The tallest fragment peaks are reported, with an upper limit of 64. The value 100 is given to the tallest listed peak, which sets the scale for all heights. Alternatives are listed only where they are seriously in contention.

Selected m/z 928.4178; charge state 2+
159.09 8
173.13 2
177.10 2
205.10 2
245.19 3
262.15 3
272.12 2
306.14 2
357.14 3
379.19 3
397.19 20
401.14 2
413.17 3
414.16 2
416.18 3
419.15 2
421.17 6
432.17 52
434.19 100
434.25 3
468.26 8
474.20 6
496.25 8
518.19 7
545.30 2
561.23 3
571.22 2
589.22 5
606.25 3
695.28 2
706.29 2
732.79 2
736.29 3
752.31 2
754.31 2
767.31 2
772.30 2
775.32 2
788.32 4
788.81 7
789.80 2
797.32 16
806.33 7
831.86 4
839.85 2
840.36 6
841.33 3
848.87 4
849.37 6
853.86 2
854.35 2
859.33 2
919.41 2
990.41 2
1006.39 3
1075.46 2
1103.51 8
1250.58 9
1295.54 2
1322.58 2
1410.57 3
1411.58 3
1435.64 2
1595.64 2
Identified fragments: 177.10 [a2], 205.10 [b2], 245.19 [y2], 306.14 [b3], 421.17 [b4], 518.19 [b5-NH3], 589.22 [b6-NH3], 606.25 [b6], 736.29 [b7-NH3], 797.32 [b15-H2O++], 806.33 [b15++], 853.86 [b16-H2O++], 854.35 [b16-NH3++], 919.41 [prec-H2O++], 1075.46 [b10], 1103.51 [y10], 1250.58 [y11], 1295.54 [b12], 1410.57 [b13], 1411.58 [b13 iso1], 1435.64 [y13]
Sequences that fit: {"FGTDNAFGQHGYDNSLL": "99%"}
Theoretical neutral mass: 1854.8173 Da; Error: +2.0 ppm; Share of listed intensity explained: 24%; Backbone bonds with an ion: 9 of 16; Neutral mass: 1854.821 Da

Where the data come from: Sample conditions: organism: Tityus metuendus; material: crude soluble venom; extract: multi-enzymatic limited digestion (trypsin, Glu-C, chymotrypsin); method: nanoLC-MS/MS, Q Exactive Plus, positive mode, DDA Top12. The method of fragmentation was HCD.